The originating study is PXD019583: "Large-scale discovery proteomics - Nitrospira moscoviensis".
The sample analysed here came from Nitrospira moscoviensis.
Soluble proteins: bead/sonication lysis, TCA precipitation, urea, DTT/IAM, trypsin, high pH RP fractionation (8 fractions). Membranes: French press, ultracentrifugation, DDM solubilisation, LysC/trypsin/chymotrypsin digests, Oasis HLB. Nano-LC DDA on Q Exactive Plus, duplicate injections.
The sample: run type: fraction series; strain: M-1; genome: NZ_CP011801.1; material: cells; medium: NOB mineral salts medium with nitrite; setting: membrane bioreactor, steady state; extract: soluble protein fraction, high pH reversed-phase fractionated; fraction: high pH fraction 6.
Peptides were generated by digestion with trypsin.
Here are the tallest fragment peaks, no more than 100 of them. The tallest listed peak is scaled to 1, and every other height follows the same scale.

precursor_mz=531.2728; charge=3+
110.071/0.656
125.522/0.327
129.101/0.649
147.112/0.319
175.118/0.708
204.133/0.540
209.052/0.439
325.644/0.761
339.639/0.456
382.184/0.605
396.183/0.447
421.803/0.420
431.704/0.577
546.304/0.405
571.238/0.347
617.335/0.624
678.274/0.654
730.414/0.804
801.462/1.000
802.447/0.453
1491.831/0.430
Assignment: M(ox)QHAGHIALAVNSAR
How sure: high, 90%
Other possibilities: none found
Mods: oxidation on M1
Elemental formula: C66H110N24O20S
Calculated mass: 1590.8049 Da
Precursor mass error: -5.2 ppm
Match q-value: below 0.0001
Organism: Nitrospira moscoviensis
Precursor neutral mass: 1590.797 Da
Stretches of unproven order: M1-H6, V11-A14
Matched peaks:
* 175.118 = y1
* 546.304 = y5
* 617.335 = y6
* 730.414 = y7
* 801.462 = y8
* 678.274 = b6
* 339.639 = b6²⁺
* 396.183 = b7²⁺
* 431.704 = b8²⁺
* 110.071 = Imm-H